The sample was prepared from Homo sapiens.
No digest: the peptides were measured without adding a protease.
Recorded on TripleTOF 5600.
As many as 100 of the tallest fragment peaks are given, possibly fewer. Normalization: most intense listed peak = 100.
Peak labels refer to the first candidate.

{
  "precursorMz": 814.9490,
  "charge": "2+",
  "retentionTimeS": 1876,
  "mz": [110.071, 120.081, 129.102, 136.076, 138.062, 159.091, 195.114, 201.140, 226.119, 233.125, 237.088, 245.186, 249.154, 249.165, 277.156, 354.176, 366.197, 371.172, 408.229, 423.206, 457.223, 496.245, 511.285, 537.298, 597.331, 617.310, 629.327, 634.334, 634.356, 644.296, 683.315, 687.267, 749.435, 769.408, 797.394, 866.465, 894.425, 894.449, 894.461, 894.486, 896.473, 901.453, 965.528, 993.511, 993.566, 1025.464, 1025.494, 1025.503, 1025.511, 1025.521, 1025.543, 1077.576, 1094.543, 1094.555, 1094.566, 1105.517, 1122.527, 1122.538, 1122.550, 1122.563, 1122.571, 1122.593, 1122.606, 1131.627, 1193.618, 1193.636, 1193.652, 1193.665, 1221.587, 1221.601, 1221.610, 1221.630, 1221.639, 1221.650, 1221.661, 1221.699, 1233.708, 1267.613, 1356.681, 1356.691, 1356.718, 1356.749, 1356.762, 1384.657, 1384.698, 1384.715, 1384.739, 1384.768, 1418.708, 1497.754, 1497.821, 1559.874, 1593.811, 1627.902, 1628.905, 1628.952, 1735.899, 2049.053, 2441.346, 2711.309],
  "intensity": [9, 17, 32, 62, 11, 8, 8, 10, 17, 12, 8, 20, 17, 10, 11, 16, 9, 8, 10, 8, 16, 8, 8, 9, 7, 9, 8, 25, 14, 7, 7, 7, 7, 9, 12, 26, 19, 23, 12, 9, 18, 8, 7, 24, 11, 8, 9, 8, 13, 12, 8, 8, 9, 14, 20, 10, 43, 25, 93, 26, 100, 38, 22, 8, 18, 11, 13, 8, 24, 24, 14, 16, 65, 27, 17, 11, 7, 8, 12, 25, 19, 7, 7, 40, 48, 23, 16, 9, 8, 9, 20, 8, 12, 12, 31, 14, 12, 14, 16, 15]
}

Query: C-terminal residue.
Leucine or isoleucine, symbol L/I.

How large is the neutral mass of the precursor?
By the relation M = (m/z − 1.00728) × 2, M is 1627.883 Da.

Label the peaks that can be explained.
245.186 -> y2 +LI, 1221.639 -> y10, 195.114 -> b2 +PP, 408.229 -> b4 +GR, 634.334 -> b6 +PE, 366.197 -> b7^2 +P, 894.449 -> b8 +Y, 993.511 -> b9 +V, 1122.563 -> b10 +E, 1221.630 -> b11 +V, 1384.698 -> b12 +Y, 1497.754 -> b13 +L, 617.310 -> b6-NH3, 1105.517 -> b10-NH3, 866.465 -> a8, 965.528 -> a9, 1094.566 -> a10, 1193.636 -> a11, 1356.691 -> a12, 136.076 -> immonium Y

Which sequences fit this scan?
PPGRPEPYVEVYLI, probability 99%

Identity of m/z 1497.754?
The ion at m/z 1497.754 is b13, corresponding to the first 13 residues (PPGRPEPYVEVYL), charge 1+.

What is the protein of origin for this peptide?
Trem-like transcript 2 protein (TREML2, Q5T2D2), residues 308 to 321.